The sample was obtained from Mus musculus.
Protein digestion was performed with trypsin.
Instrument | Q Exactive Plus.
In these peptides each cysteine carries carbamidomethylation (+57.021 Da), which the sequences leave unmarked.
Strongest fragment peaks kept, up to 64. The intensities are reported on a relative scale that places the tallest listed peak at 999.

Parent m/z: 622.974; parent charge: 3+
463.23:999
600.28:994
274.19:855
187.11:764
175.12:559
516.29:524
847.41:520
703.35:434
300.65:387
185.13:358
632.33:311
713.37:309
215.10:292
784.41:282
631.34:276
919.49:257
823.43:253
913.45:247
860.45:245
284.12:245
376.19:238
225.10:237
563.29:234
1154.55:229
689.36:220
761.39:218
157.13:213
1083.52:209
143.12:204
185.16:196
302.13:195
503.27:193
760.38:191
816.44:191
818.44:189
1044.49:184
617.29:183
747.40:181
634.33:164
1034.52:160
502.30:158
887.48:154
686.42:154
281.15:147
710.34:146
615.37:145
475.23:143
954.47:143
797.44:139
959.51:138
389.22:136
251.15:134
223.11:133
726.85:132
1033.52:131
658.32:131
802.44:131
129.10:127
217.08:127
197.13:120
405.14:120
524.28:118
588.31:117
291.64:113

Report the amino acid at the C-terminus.
R (arginine).

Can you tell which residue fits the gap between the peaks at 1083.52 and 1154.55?
The residue mass of alanine (A) is 71.04, which matches the gap of 71.03.

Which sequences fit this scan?
DVSLHSALMEAIHSSGGR, 99%

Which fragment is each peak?
157.13 [internal AL-CO], 175.12 [y1], 185.13 [internal AL], 187.11 [a2], 215.10 [b2], 225.10 [internal HS], 251.15 [internal LH], 284.12 [b3-H2O], 291.64 [y6-H2O^2], 300.65 [y6^2], 302.13 [b3], 376.19 [y4], 463.23 [y5], 600.28 [y6], 634.33 [b12^2], 658.32 [y13^2], 710.34 [b7], 713.37 [y7], 726.85 [y14^2], 784.41 [y8], 823.43 [b8], 913.45 [y9], 954.47 [b9], 1044.49 [y10], 1083.52 [b10], 1154.55 [b11]

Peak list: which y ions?
y1, y4, y5, y6, y7, y8, y9, y10, y13 and y14.

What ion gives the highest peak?
Assignment for m/z 463.23: y5, i.e. the last 5 residues (SSGGR), charge 1+.